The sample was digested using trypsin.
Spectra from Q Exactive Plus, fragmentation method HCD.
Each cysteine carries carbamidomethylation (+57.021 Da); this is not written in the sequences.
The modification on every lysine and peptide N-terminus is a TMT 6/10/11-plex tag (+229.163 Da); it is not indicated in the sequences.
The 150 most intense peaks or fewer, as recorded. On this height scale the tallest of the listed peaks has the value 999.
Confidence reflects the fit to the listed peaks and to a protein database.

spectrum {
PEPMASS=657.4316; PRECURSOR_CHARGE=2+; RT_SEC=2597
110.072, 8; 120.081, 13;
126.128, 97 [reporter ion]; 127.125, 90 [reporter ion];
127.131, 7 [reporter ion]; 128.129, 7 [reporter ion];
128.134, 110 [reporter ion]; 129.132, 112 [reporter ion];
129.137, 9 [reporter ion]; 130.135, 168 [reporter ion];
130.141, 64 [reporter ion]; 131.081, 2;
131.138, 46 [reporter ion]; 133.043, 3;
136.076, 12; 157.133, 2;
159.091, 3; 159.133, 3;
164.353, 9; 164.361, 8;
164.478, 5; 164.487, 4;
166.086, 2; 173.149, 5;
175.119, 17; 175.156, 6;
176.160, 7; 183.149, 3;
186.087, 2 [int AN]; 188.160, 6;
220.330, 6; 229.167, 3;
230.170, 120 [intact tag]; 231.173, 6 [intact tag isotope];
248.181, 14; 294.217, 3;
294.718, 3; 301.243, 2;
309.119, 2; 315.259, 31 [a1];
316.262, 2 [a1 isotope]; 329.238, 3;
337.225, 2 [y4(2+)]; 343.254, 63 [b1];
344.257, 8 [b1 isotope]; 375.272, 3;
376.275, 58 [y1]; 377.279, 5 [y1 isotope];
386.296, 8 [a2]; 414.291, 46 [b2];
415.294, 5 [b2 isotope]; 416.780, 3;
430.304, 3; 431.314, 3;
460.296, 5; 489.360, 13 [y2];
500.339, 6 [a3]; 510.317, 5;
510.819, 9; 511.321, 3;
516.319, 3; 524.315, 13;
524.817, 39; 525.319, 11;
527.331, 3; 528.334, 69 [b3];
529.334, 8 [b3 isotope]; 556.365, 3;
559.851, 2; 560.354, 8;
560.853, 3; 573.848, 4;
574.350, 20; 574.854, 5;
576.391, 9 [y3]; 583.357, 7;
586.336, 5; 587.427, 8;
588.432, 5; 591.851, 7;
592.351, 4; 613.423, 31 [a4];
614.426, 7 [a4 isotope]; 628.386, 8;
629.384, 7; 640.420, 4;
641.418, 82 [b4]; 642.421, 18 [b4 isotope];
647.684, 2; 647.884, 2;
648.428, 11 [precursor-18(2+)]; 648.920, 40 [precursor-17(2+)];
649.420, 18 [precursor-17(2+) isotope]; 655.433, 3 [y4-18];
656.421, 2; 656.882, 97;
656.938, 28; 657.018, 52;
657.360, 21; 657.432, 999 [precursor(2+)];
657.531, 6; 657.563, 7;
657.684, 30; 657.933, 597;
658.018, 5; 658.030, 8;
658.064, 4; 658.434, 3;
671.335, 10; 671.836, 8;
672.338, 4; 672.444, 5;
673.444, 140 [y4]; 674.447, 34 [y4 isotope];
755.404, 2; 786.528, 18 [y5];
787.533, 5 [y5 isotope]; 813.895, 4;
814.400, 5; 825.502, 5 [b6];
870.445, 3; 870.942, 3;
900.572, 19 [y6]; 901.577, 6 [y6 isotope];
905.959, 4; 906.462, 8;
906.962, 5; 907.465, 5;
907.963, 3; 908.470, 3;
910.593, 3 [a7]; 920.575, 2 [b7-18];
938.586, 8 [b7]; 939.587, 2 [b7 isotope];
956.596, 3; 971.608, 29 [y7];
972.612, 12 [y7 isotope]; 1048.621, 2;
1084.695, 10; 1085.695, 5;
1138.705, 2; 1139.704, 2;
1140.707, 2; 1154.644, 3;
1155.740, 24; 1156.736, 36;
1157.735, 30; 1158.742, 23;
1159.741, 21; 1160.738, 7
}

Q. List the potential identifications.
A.
  LANLPSLK: high, 99%

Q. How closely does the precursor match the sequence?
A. Using the theoretical m/z of 657.4315, one obtains an error of +0.2 ppm.